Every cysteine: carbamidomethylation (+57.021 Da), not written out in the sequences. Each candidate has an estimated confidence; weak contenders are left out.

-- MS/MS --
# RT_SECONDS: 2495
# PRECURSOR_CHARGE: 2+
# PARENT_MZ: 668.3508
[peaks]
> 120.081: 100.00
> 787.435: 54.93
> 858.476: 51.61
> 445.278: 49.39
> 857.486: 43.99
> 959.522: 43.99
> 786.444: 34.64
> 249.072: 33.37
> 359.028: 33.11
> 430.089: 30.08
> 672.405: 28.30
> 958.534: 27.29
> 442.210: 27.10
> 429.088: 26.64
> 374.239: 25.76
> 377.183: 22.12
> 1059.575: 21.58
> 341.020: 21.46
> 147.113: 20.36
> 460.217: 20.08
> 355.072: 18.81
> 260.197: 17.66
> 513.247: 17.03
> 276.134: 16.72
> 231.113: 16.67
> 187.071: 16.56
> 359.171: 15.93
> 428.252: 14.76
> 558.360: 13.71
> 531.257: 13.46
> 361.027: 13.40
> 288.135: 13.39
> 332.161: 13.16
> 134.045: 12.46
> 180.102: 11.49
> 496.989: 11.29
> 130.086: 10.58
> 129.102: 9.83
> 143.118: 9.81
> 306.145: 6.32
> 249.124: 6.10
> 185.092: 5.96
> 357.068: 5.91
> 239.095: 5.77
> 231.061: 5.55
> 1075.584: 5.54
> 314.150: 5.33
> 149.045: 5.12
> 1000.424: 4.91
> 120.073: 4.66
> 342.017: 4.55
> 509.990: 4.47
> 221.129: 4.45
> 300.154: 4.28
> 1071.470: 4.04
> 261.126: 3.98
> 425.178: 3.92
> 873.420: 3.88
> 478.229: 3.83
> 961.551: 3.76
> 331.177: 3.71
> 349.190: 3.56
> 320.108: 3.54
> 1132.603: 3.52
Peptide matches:
#1 AGFTTAN[Deamidated]NIANLK (prob. 0.65)
#2 AGFTTANNIANLK at M+1 (prob. 0.30)
A deamidated peptide is hard to tell from a heavier isotope of the unmodified one.
Species: Homo sapiens; Precursor neutral mass: 1334.687 Da
Labelled peaks under the best match:
* 147.113 = y1
* 260.197 = y2
* 374.239 = y3
* 445.278 = y4
* 558.360 = y5
* 672.405 = y6
* 787.435 = y7
* 858.476 = y8
* 959.522 = y9
* 276.134 = b3
* 377.183 = b4
* 478.229 = b5
* 129.102 = y1-H2O
* 130.086 = y1-NH3
* 428.252 = y4-NH3
* 359.171 = b4-H2O
* 460.217 = b5-H2O
* 531.257 = b6-H2O
* 873.420 = b9-H2O
* 349.190 = a4
* 187.071 = internal AN[Deamidated]
* 221.129 = internal FT-CO
* 231.113 = internal FT-H2O
* 249.124 = internal FT
* 288.135 = internal GFT-H2O
* 306.145 = internal GFT
* 120.081 = imm F

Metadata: Organism of origin: Homo sapiens. Dissociation method: HCD.